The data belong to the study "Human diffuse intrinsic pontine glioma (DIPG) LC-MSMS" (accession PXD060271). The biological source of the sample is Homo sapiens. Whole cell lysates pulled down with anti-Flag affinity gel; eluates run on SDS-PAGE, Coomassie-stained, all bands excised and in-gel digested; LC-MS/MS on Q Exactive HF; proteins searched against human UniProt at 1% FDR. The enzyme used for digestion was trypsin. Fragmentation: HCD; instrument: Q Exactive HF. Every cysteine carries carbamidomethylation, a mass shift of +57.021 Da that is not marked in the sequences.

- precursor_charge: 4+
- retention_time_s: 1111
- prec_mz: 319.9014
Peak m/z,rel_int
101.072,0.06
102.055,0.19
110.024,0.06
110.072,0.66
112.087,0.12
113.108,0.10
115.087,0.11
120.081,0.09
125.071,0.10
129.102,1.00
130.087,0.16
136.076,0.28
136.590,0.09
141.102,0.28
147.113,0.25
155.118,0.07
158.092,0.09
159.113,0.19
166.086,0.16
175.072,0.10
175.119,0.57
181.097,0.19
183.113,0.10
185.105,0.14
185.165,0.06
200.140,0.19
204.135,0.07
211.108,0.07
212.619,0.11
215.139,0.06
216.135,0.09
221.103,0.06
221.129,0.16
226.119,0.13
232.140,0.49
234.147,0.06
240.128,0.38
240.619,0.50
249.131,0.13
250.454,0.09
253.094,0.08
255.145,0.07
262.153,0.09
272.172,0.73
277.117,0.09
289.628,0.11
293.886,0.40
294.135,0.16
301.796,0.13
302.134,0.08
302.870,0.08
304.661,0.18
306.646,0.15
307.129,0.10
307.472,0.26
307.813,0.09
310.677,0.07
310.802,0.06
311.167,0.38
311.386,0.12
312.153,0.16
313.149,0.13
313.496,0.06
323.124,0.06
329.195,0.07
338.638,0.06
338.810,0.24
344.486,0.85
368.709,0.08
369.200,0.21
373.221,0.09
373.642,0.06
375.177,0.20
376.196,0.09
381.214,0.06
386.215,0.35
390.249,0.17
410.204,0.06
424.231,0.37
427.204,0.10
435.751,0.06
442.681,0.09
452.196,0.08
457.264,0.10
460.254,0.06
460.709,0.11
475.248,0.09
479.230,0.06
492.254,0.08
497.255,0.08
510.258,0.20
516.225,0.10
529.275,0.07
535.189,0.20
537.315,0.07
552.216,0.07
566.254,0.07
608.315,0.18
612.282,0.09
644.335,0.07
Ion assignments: Q immonium = 101.072, E immonium = 102.055, H immonium = 110.072, R-NH3 immonium = 112.087, y1-NH3 = 158.092, y1 = 175.119, y3²⁺ = 185.105, a2 = 200.140, b2-NH3 = 211.108, y2 = 232.140, y4-NH3²⁺ = 240.619, y4²⁺ = 249.131, y6³⁺ = 250.454, y5²⁺ = 306.646, y8³⁺ = 307.472, y3 = 369.200, y6²⁺ = 375.177, y8-NH3²⁺ = 452.196, y8²⁺ = 460.709, y4 = 497.255, y9-H2O²⁺ = 516.225, y5 = 612.282
Candidate: NLEGNHDQHGR
Match probability: 0.99
Close rivals: -
Theoretical neutral mass: 1275.5705 Da; Precursor error: +4.7 ppm; Intensity explained: 28%; Cleavages seen: 7 of 10; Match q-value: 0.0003; Protein match: Dedicator of cytokinesis protein 7 (DOCK7, Q96N67); Position in protein: 831-841; Neutral mass: 1275.576 Da; Residues whose order the peaks leave open: N1-E3, G4-N5